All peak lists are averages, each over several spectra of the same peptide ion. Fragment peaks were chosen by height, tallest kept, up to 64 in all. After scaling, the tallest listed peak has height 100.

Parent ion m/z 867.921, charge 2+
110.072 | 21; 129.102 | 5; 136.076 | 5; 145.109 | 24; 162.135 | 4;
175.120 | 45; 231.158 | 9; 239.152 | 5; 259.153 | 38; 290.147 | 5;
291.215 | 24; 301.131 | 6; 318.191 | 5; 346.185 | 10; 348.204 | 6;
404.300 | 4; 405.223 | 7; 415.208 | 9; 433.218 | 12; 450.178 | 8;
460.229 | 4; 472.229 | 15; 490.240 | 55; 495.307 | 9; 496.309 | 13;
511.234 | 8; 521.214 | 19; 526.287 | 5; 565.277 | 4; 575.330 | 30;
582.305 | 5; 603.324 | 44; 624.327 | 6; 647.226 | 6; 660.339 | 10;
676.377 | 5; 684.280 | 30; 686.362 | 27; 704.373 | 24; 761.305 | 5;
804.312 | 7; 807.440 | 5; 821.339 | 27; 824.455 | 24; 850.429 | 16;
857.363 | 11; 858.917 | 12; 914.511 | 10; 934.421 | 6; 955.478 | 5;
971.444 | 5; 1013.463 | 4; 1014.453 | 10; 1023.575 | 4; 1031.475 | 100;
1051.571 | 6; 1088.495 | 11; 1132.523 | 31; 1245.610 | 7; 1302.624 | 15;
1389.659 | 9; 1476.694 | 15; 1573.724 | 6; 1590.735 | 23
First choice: (itraq4)-NSSGLTPLHYAC(cam)DR
Confidence: very strong, 99%
Modified residues: an iTRAQ 4-plex tag on the N-terminus and carbamidomethylation on C12 | Explained intensity: 77% | Cleavages seen: 13 of 13 | Order taken from the database: none
Fragment matches: 175.12 is y1 | 290.15 is y2 | 450.18 is y3 | 521.21 is y4 | 684.28 is y5 | 821.34 is y6 | 934.42 is y7 | 1031.48 is y8 | 1132.52 is y9 | 1245.61 is y10 | 1302.62 is y11 | 1389.66 is y12 | 1476.69 is y13 | 259.15 is b1 | 346.19 is b2 | 433.22 is b3 | 490.24 is b4 | 603.32 is b5 | 704.37 is b6 | 914.51 is b8 | 1051.57 is b9 | 526.29 is b9²⁺ | 804.31 is y6-NH3 | 1013.46 is y8-H2O | 1014.45 is y8-NH3 | 415.21 is b3-H2O | 472.23 is b4-H2O | 686.36 is b6-H2O | 231.16 is a1 | 318.19 is a2 | 405.22 is a3 | 575.33 is a5 | 676.38 is a6 | 1023.58 is a9 | 858.92 is precursor-H2O²⁺ | 301.13 is int HY | 348.20 is int PLH | 582.31 is int PLHYA | 110.07 is Imm-H | 136.08 is Imm-Y | 145.11 is cleaved tag

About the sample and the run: The sample was prepared from Plasmodium falciparum. Method used for fragmentation: HCD.